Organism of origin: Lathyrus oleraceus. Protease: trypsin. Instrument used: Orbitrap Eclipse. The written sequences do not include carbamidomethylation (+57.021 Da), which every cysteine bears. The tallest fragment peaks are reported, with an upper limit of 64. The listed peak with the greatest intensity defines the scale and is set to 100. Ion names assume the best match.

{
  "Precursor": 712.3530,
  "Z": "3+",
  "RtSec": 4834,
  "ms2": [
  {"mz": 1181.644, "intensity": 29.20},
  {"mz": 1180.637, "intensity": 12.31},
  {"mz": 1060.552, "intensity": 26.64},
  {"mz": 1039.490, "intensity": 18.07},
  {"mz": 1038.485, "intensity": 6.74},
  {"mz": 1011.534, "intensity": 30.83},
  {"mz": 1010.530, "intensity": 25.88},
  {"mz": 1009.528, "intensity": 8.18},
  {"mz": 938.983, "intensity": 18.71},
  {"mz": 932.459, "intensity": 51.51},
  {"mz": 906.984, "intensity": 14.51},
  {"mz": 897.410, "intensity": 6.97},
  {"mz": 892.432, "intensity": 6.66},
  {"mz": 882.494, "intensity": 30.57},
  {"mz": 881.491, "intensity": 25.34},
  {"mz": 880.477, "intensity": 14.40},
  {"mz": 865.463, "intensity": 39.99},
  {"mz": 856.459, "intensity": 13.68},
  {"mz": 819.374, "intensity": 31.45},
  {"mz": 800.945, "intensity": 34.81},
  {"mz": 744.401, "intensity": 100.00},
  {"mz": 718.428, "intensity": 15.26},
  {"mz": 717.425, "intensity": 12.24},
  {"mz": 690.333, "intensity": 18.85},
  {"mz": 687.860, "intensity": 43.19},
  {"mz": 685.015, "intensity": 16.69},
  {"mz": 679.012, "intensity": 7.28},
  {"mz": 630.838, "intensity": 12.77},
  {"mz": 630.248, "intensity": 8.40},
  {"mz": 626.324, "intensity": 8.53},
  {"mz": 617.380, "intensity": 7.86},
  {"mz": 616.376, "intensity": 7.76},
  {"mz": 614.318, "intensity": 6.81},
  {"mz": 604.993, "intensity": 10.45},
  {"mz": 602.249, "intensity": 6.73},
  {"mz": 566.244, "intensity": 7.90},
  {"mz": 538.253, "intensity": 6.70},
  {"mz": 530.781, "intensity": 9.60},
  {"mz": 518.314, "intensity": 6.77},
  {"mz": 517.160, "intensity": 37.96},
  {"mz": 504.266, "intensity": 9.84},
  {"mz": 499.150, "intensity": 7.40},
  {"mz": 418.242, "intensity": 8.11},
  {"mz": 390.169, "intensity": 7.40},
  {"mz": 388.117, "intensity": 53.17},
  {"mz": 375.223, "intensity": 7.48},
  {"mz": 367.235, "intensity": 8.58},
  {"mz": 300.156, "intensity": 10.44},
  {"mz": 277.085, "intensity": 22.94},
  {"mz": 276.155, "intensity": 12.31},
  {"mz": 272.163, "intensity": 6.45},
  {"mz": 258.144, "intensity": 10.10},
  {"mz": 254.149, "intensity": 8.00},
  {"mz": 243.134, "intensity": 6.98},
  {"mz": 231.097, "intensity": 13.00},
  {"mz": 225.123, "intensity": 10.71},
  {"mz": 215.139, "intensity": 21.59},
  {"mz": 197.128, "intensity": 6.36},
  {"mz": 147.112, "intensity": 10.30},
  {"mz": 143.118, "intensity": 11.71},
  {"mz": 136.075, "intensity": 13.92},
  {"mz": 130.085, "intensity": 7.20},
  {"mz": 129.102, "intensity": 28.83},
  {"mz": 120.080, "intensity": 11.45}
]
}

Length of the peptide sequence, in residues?
18 residues in total.

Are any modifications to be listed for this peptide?
Yes, specifically oxidation on M3.

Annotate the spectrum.
y1-18: 129.102
y1-17: 130.085
y1: 147.112
a2: 231.097
y2-18: 258.144
y2: 276.155
internal EM[+15.9949]: 277.085
y3: 375.223
b3-18: 388.117
internal M[+15.9949]EI: 390.169
y4: 504.266
b4-18: 517.160
y9(2+): 530.781
y16(3+): 626.324
b5-18: 630.248
y11(2+): 630.838
y12(2+): 687.860
y6: 690.333
y13(2+): 744.401
y14(2+): 800.945
y7: 819.374
y15-18(2+): 856.459
y15(2+): 865.463
y16-64(2+): 906.984
y8: 932.459
y16(2+): 938.983
y9: 1060.552

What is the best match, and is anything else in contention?
1) EEM[+15.9949]EILNSLKLEADEVEK, probability 99%
Likely also present: ELGLEYTVVSVGR (2+), giving b2 243.134, b3 300.156, y4 418.242, y6 616.376, y7 717.425, y9 1009.528